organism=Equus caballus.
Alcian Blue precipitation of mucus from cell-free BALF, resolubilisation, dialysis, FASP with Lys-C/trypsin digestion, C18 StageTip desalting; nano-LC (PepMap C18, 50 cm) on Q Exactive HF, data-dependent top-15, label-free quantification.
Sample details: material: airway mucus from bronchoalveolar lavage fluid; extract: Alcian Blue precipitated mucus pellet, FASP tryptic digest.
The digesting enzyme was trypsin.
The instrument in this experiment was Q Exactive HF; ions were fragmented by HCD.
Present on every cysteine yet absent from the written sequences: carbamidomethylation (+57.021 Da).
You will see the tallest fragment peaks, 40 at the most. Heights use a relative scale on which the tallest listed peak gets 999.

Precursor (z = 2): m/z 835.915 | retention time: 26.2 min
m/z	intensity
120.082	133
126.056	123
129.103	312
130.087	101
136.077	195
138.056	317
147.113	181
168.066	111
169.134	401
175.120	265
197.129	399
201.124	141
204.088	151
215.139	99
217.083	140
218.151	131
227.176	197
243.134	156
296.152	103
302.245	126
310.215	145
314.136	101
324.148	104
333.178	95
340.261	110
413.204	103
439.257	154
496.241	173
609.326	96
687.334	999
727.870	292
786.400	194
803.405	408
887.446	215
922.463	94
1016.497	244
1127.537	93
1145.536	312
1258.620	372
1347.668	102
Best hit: SEPVLEETVPEDAQK
Probability: 0.98
Alternatives: none in contention
Mods: none; Chemical formula: C71H115N17O29; Explained intensity: 62%; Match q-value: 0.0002; Source protein: Ras GTPase-activating protein-binding protein 1 (G3BP1, A0A9L0RQY4); Position in protein: 260-274; Measured neutral mass: 1669.815 Da; Order not shown by the fragments: S1-E2, P10-Q14
Marked peaks: 147.11 = y1, 687.33 = y6, 786.40 = y7, 887.45 = y8, 1016.50 = y9, 1145.54 = y10, 1258.62 = y11, 727.87 = y13++, 217.08 = b2, 314.14 = b3, 413.20 = b4, 129.10 = y1-H2O, 130.09 = y1-NH3, 169.13 = internal PV-CO, 197.13 = internal PV, 201.12 = internal TV, 215.14 = internal LE-CO, 243.13 = internal LE, 310.22 = internal PVL, 439.26 = internal EPVL